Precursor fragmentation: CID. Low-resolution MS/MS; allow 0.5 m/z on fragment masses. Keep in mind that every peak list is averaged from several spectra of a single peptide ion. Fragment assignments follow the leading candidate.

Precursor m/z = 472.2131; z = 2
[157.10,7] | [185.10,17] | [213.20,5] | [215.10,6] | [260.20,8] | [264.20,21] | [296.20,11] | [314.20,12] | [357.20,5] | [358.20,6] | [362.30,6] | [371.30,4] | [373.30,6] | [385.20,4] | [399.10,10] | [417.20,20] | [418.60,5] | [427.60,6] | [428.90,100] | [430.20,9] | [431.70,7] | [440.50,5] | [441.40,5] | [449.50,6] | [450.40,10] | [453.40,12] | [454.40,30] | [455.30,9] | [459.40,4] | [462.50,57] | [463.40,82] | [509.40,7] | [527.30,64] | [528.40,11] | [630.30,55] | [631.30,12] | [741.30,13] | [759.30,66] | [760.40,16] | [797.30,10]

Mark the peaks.
373.30 is y3, 430.20 is y4, 527.30 is y5, 264.20 is y5²⁺, 630.30 is y6, 759.30 is y7, 428.90 is y8²⁺, 185.10 is b2, 314.20 is b3, 417.20 is b4, 797.30 is b8, 509.40 is y5-H2O, 741.30 is y7-H2O, 371.30 is y7-H2O²⁺, 296.20 is b3-H2O, 399.10 is b4-H2O, 157.10 is a2, 463.40 is p-H2O²⁺, 528.40 is y5 M+1, 631.30 is y6 M+1, 760.40 is y7 M+1

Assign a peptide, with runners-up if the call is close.
SPECPGPEK (prob. 99%)

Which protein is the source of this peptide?
Fetuin-B (Fetub, Q9QX79), residues 366 to 374.

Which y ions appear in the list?
y3, y4, y5, y6, y7 and y8.